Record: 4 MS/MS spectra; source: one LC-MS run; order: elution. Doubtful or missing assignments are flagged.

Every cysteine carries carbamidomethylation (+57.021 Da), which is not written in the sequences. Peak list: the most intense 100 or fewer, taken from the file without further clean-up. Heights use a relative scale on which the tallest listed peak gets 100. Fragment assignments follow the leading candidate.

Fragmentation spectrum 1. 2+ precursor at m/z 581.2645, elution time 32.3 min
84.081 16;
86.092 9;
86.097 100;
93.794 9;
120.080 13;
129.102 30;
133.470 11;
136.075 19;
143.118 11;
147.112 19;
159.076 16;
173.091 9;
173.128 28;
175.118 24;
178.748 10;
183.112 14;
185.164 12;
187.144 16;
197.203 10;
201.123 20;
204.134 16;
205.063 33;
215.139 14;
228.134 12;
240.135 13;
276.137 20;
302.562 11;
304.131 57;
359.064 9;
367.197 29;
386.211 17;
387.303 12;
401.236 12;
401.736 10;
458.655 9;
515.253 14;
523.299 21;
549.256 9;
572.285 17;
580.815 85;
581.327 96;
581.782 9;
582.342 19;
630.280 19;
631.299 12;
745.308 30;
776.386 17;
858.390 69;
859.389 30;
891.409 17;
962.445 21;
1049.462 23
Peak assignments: 175.118 is y1 +R; 386.211 is y3 +PN; 515.253 is y4 +E; 630.280 is y5 +D; 745.308 is y6 +D; 858.390 is y7 +I; 205.063 is b2 +M[Oxidation]G; 304.131 is b3 +V; 240.135 is b3-CH4SO; 276.137 is a3; 86.097 is imm(L/I); 859.389 is y7 13C
Candidates:
* M[Oxidation]GVIDDEPNR: secure

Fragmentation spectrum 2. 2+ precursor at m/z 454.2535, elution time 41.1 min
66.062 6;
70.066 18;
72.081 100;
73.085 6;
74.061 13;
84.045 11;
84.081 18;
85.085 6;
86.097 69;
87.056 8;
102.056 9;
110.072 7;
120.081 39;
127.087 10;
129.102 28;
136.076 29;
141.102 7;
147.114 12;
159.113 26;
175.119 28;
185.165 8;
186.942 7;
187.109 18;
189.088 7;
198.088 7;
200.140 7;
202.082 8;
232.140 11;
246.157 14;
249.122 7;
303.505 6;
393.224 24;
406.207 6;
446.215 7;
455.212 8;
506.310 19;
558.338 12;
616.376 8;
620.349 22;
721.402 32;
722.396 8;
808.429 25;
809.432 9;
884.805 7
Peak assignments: 175.119 is y1 +R; 246.157 is y2 +A; 393.224 is y3 +F; 506.310 is y4 +L; 620.349 is y5 +N; 721.402 is y6 +T; 808.429 is y7 +S; 187.109 is b2 +VS; 159.113 is a2; 189.088 is int ST; 72.081 is imm(V); 74.061 is imm(T); 86.097 is imm(L/I); 87.056 is imm(N); 120.081 is imm(F); 73.085 is imm(V) 13C; 809.432 is y7 13C
Candidates:
* VSTNLFAR: secure

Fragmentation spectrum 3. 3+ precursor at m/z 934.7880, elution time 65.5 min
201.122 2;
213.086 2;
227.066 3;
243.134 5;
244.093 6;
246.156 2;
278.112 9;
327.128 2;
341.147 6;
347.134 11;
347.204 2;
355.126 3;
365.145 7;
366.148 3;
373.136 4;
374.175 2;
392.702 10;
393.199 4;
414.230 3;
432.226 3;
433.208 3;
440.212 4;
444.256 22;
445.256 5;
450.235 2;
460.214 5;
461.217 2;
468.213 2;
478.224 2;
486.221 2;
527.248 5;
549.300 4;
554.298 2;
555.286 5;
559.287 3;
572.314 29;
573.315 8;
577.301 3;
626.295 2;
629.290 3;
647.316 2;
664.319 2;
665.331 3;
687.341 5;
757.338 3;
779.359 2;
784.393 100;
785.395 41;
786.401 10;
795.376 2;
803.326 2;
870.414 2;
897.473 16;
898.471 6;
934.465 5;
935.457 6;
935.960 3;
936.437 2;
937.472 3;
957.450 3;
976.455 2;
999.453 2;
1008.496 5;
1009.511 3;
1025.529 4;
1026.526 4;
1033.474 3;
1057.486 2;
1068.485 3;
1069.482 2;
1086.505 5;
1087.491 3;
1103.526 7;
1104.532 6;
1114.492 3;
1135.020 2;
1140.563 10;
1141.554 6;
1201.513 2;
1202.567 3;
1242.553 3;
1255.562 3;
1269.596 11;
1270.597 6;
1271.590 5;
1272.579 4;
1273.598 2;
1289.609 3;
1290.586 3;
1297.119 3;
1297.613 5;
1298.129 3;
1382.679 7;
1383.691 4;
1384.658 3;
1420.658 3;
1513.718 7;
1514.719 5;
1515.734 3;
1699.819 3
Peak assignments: 246.156 is y2 +AR; 347.204 is y3 +T; 444.256 is y4 +P; 572.314 is y5 +Q; 687.341 is y6 +D; 784.393 is y7 +P; 392.702 is y7++; 897.473 is y8 +L; 1025.529 is y9 +Q; 1140.563 is y10 +D; 1269.596 is y11 +E; 1382.679 is y12 +L; 1513.718 is y13 +M; 1699.819 is y14 +W; 278.112 is b2 +YN; 365.145 is b3 +S; 478.224 is b4 +I; 577.301 is b5 +V; 664.319 is b6 +S; 1103.526 is b10; 1289.609 is b11 +W; 1420.658 is b12 +M; 554.298 is y5-H2O; 555.286 is y5-NH3; 1008.496 is y9-NH3; 626.295 is y11-H2O++; 347.134 is b3-H2O; 460.214 is b4-H2O; 559.287 is b5-H2O; 647.316 is b6-NH3; 1086.505 is b10-NH3; 450.235 is a4; 549.300 is a5; 201.122 is int SI; 213.086 is int PD; 243.134 is int LE; 244.093 is int DQ; 327.128 is int PDN; 341.147 is int PDQ; 355.126 is int EDQ-H2O; 373.136 is int EDQ; 374.175 is int MLE; 440.212 is int PDNL; 486.221 is int LEDQ; 366.148 is b3 13C; 445.256 is y4 13C; 461.217 is b4-H2O 13C; 573.315 is y5 13C; 785.395 is y7 13C; 786.401 is y7 13C2; 898.471 is y8 13C; 1026.526 is y9 13C; 1104.532 is b10 13C; 1270.597 is y11 13C; 1271.590 is y11 13C2; 1383.691 is y12 13C; 1514.719 is y13 13C; 1515.734 is y13 13C2
Candidates:
* YNSIVSPDNLWMLEDQLPDQPTAR: secure

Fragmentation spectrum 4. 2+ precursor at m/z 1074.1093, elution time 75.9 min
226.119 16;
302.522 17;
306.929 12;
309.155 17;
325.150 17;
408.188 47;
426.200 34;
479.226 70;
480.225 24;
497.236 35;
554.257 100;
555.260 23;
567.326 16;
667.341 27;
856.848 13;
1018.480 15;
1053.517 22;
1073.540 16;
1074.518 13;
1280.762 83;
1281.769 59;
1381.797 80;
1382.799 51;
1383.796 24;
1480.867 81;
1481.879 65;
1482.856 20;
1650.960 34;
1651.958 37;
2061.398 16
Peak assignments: none
Candidates: unassigned

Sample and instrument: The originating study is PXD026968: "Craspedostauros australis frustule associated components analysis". The sample was obtained from Craspedostauros australis. Recorded for this sample: material: frustule (cell wall) extract. Proteins were cut into peptides with trypsin. The mass spectrometer used for acquisition was Q Exactive HF.